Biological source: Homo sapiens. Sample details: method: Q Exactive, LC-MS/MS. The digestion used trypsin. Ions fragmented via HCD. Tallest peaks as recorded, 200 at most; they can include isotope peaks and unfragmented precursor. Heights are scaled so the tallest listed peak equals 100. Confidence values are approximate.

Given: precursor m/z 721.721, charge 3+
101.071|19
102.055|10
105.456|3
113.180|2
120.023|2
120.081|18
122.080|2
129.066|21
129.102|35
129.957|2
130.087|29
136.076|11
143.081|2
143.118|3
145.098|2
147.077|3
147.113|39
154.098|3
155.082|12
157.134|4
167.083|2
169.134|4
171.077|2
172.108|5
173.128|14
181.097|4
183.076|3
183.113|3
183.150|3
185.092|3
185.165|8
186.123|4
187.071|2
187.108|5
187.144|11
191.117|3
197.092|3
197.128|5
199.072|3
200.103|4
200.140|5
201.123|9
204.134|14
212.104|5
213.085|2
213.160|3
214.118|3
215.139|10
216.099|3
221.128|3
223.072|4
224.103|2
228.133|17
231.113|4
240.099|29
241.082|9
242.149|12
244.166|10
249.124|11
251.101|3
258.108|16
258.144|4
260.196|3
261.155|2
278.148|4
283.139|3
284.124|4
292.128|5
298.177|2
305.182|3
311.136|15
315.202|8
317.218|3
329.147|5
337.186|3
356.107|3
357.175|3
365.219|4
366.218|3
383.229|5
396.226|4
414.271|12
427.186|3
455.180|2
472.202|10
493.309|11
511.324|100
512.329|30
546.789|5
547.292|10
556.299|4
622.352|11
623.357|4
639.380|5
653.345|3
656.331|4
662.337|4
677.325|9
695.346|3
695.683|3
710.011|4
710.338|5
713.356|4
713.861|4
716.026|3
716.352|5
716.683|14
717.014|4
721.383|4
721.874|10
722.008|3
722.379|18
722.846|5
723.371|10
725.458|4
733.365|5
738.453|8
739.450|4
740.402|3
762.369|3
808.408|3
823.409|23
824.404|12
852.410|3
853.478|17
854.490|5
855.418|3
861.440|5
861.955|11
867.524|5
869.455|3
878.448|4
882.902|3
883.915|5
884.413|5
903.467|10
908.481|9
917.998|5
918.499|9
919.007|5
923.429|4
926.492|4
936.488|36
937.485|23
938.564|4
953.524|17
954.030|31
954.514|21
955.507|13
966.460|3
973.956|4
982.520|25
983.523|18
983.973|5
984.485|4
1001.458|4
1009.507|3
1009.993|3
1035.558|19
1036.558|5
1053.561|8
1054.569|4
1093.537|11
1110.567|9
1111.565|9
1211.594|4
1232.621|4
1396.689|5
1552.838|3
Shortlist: {"EQAIN(deam)RAGIVQEDVQPPGLK": "99%"}
Mods: deamidation on N5
Formula: C93H155N27O32
Species: Homo sapiens
Residues whose order the peaks leave open: E1-Q2, I4-R6, A7-I9
Ion assignments: immonium Q 101.071, a1 102.055, AG internal 129.066, y1-H2O 129.102, y1-NH3 130.087, y1 147.113, PG internal 155.082, QA-CO internal 172.108, IV-CO internal 185.165, QA internal 200.103, VQ-CO internal 200.140, IV internal 213.160, VQ internal 228.133, b2-H2O 240.099, b2-NH3 241.082, AGI internal 242.149, b2 258.108, y2 260.196, b3-H2O 311.136, y3 317.218, b3 329.147, VQE internal 357.175, PPGL internal 365.219, y4 414.271, VQED internal 472.202, y5 511.324, y5 13C 512.329, y10-H2O^2 546.789, y6-NH3 622.352, y6-NH3 13C 623.357, y6 639.380, b6-H2O 695.346, b6 713.356, y7 738.453, y7 13C 739.450, b8-H2O 823.409, y8 853.478, y17^2 917.998, y17^2 13C 918.499, y17^2 13C2 919.007, b9-H2O 936.488, b9-H2O 13C 937.485, y18^2 953.524, y18^2 13C 954.030, b9 954.514, y9 982.520, y9 13C 983.523, b10-H2O 1035.558, b10-H2O 13C 1036.558, b10 1053.561, b10 13C 1054.569, y10-NH3 1093.537, y10 1110.567, y10 13C 1111.565